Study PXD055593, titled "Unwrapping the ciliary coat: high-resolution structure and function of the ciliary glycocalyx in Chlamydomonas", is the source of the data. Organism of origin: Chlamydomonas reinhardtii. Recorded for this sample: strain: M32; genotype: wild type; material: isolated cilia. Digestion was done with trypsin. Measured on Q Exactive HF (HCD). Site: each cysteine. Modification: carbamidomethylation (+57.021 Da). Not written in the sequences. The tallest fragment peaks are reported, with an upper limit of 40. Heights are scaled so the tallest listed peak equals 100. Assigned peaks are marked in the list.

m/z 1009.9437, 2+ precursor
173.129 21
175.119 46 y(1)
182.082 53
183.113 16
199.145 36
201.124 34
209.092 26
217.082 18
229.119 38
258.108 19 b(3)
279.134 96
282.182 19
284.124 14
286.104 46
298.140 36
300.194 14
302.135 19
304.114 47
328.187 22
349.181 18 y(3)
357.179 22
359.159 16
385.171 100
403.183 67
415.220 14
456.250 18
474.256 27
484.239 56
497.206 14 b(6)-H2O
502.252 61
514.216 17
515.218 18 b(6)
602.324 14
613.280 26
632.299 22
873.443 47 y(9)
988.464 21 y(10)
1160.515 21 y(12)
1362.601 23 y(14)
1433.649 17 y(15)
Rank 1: GAEDAAAAAMGDDAGPGIESSR (prob. 90%)
Chemical formula: C79H127N25O35S | Calculated mass: 2017.8647 Da | Explained intensity: 19% | Bonds covered: 9 of 21 | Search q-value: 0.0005 | Protein match: Dynein axonemal intermediate chain 4 (BOP5, Q5XPS1) | Taxon: Chlamydomonas reinhardtii | Residues whose order the peaks leave open: G1-E3, D4-A6, A9-M10, G11-D12, A14-E19